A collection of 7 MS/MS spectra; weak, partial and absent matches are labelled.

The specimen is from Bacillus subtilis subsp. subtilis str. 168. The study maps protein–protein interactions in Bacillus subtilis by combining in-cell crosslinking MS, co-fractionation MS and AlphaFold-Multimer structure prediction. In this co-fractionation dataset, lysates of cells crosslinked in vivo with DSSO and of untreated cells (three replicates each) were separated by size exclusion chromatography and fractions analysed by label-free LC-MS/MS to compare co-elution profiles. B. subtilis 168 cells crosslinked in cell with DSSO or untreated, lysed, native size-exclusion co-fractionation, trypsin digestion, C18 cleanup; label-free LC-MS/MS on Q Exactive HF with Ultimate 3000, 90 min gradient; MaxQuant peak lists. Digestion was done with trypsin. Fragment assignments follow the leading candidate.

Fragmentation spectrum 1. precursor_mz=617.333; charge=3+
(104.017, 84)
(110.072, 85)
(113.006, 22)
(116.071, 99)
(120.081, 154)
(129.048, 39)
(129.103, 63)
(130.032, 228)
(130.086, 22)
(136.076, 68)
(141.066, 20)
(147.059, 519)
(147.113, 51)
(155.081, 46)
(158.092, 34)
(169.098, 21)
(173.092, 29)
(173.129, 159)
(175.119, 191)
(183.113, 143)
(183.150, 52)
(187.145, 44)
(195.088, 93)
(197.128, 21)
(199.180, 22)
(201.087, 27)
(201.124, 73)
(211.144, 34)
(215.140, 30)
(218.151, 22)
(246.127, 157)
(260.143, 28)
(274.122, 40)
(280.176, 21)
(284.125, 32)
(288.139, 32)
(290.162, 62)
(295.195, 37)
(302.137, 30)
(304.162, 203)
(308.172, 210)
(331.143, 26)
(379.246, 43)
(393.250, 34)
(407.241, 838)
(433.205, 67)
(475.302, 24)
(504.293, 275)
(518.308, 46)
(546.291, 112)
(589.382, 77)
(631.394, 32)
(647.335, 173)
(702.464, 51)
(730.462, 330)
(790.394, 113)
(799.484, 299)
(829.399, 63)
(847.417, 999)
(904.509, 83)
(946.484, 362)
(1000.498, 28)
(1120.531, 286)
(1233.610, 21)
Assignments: y1 +R 175.119 | y2 +E 304.162 | y3 +E 433.205 | y4 +L 546.291 | y5 +T 647.335 | y6 +E[+14.0157] 790.394 | y7 +G 847.417 | y8 +V 946.484 | y9 +C[+71.0371] 1120.531 | y10 +I 1233.610 | b2 +HG 195.088 | b3 +I 308.172 | b4 +V 407.241 | b5 +P 504.293 | b7 +II 730.462 | b8 +C[+71.0371] 904.509 | y1-NH3 158.092 | y7-H2O 829.399 | b3-H2O 290.162 | a3 280.176 | a4 379.246 | a7 702.464 | internal-GE[+14.0157]-CO 173.092 | internal-PI-CO 183.150 | internal-TL-CO 187.145 | internal-VP 197.128 | internal-GE[+14.0157] 201.087 | internal-PI 211.144 | internal-TL 215.140 | internal-C[+71.0371]V-CO 246.127 | internal-IC[+71.0371]-CO 260.143 | internal-C[+71.0371]V 274.122 | internal-GE[+14.0157]T-H2O 284.125 | internal-IC[+71.0371] 288.139 | internal-GE[+14.0157]T 302.137 | internal-C[+71.0371]VG 331.143 | immonium H 110.072
Possible peptides:
1) HGIVPIIC[+71.0371]VGE[+14.0157]TLEER [40%]
2) other [60%]

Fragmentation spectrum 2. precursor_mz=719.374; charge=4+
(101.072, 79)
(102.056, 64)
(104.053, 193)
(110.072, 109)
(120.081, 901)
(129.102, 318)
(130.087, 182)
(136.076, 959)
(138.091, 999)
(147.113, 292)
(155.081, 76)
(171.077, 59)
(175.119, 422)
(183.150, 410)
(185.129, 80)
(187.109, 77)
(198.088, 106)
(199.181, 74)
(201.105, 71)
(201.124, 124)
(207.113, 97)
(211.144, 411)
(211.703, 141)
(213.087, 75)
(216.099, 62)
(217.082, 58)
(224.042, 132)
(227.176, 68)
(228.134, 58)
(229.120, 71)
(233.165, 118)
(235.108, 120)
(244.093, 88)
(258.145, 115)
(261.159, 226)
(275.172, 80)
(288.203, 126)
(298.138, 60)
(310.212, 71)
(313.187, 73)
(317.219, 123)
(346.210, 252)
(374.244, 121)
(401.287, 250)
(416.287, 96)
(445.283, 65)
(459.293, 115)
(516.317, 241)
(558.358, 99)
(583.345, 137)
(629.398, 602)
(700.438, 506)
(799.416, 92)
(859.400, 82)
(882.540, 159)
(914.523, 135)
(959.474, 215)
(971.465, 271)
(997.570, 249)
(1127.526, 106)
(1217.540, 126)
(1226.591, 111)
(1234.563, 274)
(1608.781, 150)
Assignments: y1 +K 147.113 | y3 +GL 317.219 | y4 +V 416.287 | y6 +AA 558.358 | y7 +A 629.398 | b2 +IL 227.176 | y1-H2O 129.102 | y1-NH3 130.087 | b14-H2O 1608.781 | a2 199.181 | internal-AVG 228.134 | internal-AGD 244.093 | internal-AAAV 313.187 | immonium Q 101.072 | immonium E 102.056 | immonium M 104.053 | immonium H 110.072 | immonium Y 136.076
Possible peptides:
1) ILQM[Oxidation]HANSREEISTVYAGDIAAAVGLK picked at isotope +1 [85%]
2) other [15%]
Theoretical neutral mass: 2872.4753 Da

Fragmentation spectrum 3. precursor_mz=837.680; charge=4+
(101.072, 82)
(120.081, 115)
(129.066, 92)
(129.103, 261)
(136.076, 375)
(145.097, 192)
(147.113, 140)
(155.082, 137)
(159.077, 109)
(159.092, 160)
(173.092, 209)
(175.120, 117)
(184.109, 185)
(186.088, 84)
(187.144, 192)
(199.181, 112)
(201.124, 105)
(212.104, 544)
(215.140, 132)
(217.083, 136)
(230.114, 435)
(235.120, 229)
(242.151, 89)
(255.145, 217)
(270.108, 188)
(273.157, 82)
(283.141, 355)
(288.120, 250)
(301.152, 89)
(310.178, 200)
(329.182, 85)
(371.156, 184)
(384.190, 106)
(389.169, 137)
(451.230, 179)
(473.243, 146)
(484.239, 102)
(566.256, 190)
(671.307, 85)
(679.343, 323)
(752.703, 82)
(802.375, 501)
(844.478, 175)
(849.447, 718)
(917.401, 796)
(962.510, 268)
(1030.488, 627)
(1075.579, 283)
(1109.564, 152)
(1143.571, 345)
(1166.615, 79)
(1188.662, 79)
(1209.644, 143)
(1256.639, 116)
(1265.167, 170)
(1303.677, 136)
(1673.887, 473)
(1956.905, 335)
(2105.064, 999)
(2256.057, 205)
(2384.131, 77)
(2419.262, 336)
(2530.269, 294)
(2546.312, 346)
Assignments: y1 +K 147.113 | y2 +Y 310.178 | y3 +Y 473.243 | y7 802.375 | y8 +D 917.401 | y9 +I 1030.488 | y10 +L 1143.571 | y11 +I 1256.639 | y18 2105.064 | y19 2+ +L 1109.564 | y21 2+ +SL 1209.644 | b2 +AG 129.066 | b3 +T 230.114 | b4 +A 301.152 | b24 2546.312 | b24 3+ 849.447 | y1-H2O 129.103 | b3-H2O 212.104 | b4-H2O 283.141 | b5-H2O 384.190 | b8-H2O 671.307 | b24-NH3 2+ 1265.167 | a2 101.072 | a4 273.157 | internal-TA-CO 145.097 | internal-TA-H2O 155.082 | internal-GT 159.077 | internal-TA 173.092 | internal-TI-CO 187.144 | internal-SL 201.124 | internal-TI 215.140 | internal-TD 217.083 | internal-PH 235.120 | internal-IQ 242.151 | internal-ATD-H2O 270.108 | internal-ATD 288.120 | internal-IQS 329.182 | internal-TATD 389.169 | immonium Y 136.076
Possible peptides:
1) AGTATDATIQSLLPHLE[Methyl]KDDILIDGGNTYYK [20%]
2) AGTATDATIQSLLPHLEKD[Methyl]DILIDGGNTYYK [10%]
3) AGTATDATIQSLLPHLEKDD[Methyl]ILIDGGNTYYK [10%]
4) other [60%]

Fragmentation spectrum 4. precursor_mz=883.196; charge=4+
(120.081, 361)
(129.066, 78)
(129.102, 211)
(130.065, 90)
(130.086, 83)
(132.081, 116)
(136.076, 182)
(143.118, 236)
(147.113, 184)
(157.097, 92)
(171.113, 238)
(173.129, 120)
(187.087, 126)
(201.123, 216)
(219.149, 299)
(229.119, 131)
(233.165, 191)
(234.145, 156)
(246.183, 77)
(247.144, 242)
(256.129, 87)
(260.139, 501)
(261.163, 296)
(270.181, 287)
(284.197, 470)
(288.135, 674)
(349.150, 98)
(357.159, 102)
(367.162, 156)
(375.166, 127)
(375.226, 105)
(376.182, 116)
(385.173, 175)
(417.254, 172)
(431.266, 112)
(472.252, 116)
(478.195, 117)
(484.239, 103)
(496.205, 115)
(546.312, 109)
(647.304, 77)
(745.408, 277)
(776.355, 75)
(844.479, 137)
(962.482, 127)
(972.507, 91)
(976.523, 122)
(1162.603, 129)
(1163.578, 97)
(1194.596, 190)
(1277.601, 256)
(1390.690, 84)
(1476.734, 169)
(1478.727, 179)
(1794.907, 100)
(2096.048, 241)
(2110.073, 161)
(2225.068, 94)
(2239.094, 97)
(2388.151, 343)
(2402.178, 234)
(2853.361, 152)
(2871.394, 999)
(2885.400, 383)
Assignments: y1 +K 147.113 | y2 +S 234.145 | y16 1794.907 | y19 +GMI 2096.048 | y20 +E 2225.068 | y21 +Y 2388.151 | y21 2+ 1194.596 | y26 2871.394 | b2 +GV 157.097 | b3 +I 270.181 | b4 +F 417.254 | b26 2885.400 | b26 3+ 962.482 | y1-NH3 130.086 | y26-H2O 2853.361 | a2 129.102 | internal-PGT 256.129 | internal-PGTE 385.173 | internal-PGTEV 484.239 | internal-PGTEVY 647.304 | immonium F 120.081 | immonium Y 136.076
Possible peptides:
1) GVIFVE[Methyl]PGTEVYEGMIVGEHNRDNDLVVNVSK [15%]
2) GVIFVEPGTE[Methyl]VYEGMIVGEHNRDNDLVVNVSK [10%]
3) other [75%]

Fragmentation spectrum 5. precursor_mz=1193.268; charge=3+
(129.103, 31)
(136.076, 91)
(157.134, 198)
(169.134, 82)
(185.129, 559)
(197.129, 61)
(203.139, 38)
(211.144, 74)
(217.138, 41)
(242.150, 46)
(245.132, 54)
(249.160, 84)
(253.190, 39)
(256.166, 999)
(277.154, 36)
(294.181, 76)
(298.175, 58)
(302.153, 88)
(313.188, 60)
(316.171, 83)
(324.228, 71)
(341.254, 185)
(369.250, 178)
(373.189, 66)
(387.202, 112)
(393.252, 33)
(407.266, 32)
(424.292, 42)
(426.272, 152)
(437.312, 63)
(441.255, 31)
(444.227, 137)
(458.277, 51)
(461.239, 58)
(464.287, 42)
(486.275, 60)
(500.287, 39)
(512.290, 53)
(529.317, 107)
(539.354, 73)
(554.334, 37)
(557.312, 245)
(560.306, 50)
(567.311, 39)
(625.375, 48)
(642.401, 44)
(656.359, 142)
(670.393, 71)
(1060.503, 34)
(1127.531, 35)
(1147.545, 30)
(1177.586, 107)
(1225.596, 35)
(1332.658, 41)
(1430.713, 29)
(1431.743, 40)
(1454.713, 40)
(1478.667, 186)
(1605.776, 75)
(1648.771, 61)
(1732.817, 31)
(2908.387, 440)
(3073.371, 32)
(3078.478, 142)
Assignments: y2 +LA 203.139 | y6 656.359 | y11 1177.586 | y14 +GED 1478.667 | y16 +AV 1648.771 | y27 2908.387 | y27 2+ 1454.713 | y29 +GL 3078.478 | b2 +LA 185.129 | b3 +A 256.166 | b4 +L 369.250 | b5 +M 500.287 | b6 +G 557.312 | b7 +L 670.393 | y3-H2O 313.188 | a2 157.134 | a4 341.254 | a6 529.317 | a7 642.401 | internal-PV-CO 169.134 | internal-PV 197.129 | internal-LP 211.144 | internal-LM-CO 217.138 | internal-QL 242.150 | internal-LM 245.132 | internal-PVT 298.175 | internal-LMG 302.153 | internal-ALM 316.171 | internal-ALMG 373.189 | internal-AALM 387.202 | internal-PVTY 461.239 | internal-PVTYV 560.306 | internal-PVEQL 567.311 | immonium Y 136.076
Possible peptides:
1) LAALMGLPVTYVFTHDSIAVGEDGPTHEPVEQLA [90%]
Theoretical neutral mass: 3576.7810 Da

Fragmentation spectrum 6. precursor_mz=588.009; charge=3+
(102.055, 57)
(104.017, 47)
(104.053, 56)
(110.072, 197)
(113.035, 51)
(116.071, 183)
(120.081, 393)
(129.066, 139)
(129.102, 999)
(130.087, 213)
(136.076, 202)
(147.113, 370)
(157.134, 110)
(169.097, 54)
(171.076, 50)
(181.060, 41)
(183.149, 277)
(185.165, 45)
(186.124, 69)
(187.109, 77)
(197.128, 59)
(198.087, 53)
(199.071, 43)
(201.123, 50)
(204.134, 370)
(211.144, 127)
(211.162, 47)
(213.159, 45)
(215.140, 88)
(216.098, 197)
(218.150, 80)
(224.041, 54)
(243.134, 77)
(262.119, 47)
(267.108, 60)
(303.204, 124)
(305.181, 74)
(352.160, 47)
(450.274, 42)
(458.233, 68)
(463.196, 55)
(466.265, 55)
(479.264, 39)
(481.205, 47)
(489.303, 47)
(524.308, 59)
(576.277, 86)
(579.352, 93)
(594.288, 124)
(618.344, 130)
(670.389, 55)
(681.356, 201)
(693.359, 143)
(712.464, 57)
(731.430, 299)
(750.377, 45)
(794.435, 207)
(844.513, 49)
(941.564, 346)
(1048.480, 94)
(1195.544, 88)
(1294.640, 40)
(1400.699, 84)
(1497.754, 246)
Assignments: y1 +K 147.113 | y2 +A 218.150 | y3 +S 305.181 | y5 +AI 489.303 | y6 +E 618.344 | y7 +L 731.430 | y8 +I 844.513 | y9 +P 941.564 | b3 +E[Methyl]AH 352.160 | b4 +E 481.205 | b5 +L 594.288 | b6 +V 693.359 | y1-H2O 129.102 | y1-NH3 130.087 | y2-NH3 201.123 | b4-H2O 463.196 | b5-H2O 576.277 | a1 116.071 | a2 187.109 | internal-HELV 479.264 | internal-PILEA 524.308 | immonium E 102.055 | immonium H 110.072
Possible peptides:
1) E[Methyl]AHELVKPILEAISAK [80%]
2) EAHE[Methyl]LVKPILEAISAK [5%]
3) other [15%]

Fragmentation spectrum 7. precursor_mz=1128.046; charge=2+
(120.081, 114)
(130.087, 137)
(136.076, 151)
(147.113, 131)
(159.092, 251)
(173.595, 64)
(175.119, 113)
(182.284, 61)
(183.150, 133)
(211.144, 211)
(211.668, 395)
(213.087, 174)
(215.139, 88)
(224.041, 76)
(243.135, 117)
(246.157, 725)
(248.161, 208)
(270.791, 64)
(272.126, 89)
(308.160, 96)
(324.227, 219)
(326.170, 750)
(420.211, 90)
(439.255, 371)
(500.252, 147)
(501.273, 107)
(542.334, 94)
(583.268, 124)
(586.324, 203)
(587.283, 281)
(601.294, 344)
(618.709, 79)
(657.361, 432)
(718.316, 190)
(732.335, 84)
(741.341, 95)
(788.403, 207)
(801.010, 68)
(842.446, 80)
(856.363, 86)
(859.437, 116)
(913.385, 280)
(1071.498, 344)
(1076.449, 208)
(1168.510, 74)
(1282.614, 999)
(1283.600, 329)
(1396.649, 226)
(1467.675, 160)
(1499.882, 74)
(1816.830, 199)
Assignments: y1 +R 175.119 | y2 +A 246.157 | y5 +PE[Methyl]D 601.294 | y6 +M 732.335 | y11 1282.614 | y12 +N 1396.649 | y13 +A 1467.675 | y16 +FAM 1816.830 | b2 +DP 213.087 | b3 +I 326.170 | b4 +I 439.255 | b5 +F 586.324 | b6 +A 657.361 | b7 +M 788.403 | b8 +A 859.437 | b3-H2O 308.160 | internal-PI-CO 183.150 | internal-PI 211.144 | internal-EI-CO 215.139 | internal-EI 243.135 | internal-PII 324.227 | internal-PIIFA 542.334 | immonium F 120.081
Possible peptides:
1) DPIIFAMANPNPEIMPE[Methyl]DAR [40%]
2) DPIIFAMANPNPE[Methyl]IMPEDAR [25%]
3) DPIIFAMANPNPEIMPED[Methyl]AR [20%]
4) other [15%]